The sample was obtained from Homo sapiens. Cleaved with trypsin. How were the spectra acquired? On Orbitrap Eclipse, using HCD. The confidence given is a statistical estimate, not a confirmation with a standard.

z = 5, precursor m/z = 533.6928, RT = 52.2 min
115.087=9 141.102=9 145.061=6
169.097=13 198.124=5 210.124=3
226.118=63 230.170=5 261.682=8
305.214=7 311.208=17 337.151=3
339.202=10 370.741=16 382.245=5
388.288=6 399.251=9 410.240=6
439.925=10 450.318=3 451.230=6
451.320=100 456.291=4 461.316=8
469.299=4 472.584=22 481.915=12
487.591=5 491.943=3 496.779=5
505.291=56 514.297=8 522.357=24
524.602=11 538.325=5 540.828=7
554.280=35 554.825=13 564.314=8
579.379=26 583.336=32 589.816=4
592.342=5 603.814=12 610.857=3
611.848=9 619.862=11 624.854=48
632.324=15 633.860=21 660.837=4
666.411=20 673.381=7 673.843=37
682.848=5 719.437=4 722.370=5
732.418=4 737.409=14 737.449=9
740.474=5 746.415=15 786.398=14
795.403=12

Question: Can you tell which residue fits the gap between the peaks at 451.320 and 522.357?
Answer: A residue mass of 71.037, that of alanine (A), matches the observed gap of 71.037.

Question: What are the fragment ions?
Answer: 141.102: internal PA-CO | 145.061: internal SG | 169.097: internal PA | 198.124: internal PQ-CO | 226.118: internal PQ | 261.682: y2 2+ | 305.214: whole tag | 339.202: internal PAGL | 370.741: b4-H3PO4 2+ | 399.251: b5-H3PO4 2+ | 410.240: internal PAGLA | 451.230: internal PQPAG | 451.320: y1 | 461.316: b1 | 505.291: b7-H3PO4 2+ | 522.357: y2 | 538.325: y9 2+ | 554.280: b7 2+ | 554.825: b8-H3PO4 2+ | 564.314: internal PQPAGL | 579.379: y3 | 583.336: b9-H3PO4 2+ | 603.814: b8 2+ | 632.324: b9 2+ | 633.860: b10-H3PO4 2+ | 666.411: y4 | 673.843: b10-H2O 2+ | 682.848: b10 2+ | 719.437: y5-H2O | 722.370: b11-H2O 2+ | 737.449: y5 | 740.474: b4-H3PO4 | 746.415: b12-H3PO4 2+ | 786.398: b12-H2O 2+ | 795.403: b12 2+

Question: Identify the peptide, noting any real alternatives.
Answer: {"[TMTpro]-RPLS[Phospho]GPDVGTPQPAGLASGAK[TMTpro]": "99%"}

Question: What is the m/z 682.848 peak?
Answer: The identity of the m/z 682.848 peak is b10 2+: the first 10 residues (RPLSGPDVGT), charge 2+.